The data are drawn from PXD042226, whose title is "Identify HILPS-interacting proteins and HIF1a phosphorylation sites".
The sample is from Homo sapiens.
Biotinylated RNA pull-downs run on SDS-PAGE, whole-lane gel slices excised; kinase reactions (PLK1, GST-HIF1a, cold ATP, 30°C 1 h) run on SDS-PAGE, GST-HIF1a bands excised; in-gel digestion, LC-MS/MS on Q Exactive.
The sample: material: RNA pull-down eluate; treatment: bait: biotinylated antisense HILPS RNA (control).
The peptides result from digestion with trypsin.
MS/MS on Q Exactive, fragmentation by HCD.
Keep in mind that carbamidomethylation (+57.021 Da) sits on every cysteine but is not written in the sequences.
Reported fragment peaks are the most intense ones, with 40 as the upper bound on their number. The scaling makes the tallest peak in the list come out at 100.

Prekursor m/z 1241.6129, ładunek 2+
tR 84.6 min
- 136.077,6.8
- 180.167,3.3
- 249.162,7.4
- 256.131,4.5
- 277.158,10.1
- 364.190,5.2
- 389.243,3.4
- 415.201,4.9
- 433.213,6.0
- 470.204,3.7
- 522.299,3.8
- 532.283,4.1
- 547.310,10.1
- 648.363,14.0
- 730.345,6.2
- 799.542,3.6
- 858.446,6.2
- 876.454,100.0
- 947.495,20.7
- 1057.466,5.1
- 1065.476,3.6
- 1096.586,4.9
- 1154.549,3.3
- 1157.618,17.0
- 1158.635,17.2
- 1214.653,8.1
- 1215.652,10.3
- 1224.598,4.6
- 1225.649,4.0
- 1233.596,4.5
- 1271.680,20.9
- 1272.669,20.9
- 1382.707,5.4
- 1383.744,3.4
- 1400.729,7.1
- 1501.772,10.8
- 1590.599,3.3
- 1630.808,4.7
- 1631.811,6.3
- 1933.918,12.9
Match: YLSSVSSQETQ[+0.9840]GGPLAPMTGTIEK 0.95
Calculated mass: 2481.1945 Da; Precursor mass error: +6.7 ppm; Matched intensity: 67%; Bonds covered: 12 of 23; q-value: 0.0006; From protein: Methylcrotonoyl-CoA carboxylase subunit alpha, mitochondrial (MCCC1, Q96RQ3); Residues: 636-659; Observed mass: 2481.211 Da; Stretches of unproven order: Y1-L2, S4-Q8, G13-L15, P17-M18, G20-T21, I22-K24
Annotation: 389.24 is y3 | 547.31 is y5 | 648.36 is y6 | 876.45 is y8 | 947.50 is y9 | 1214.65 is y12 | 1271.68 is y13 | 1400.73 is y14 | 1501.77 is y15 | 1630.81 is y16 | 277.16 is b2 | 364.19 is b3 | 858.45 is y8-H2O | 1382.71 is y14-H2O | 433.21 is b4-H2O | 532.28 is b5-H2O | 1065.48 is b10-NH3 | 249.16 is a2 | 136.08 is immonium Y | 1215.65 is y12 13C | 1631.81 is y16 13C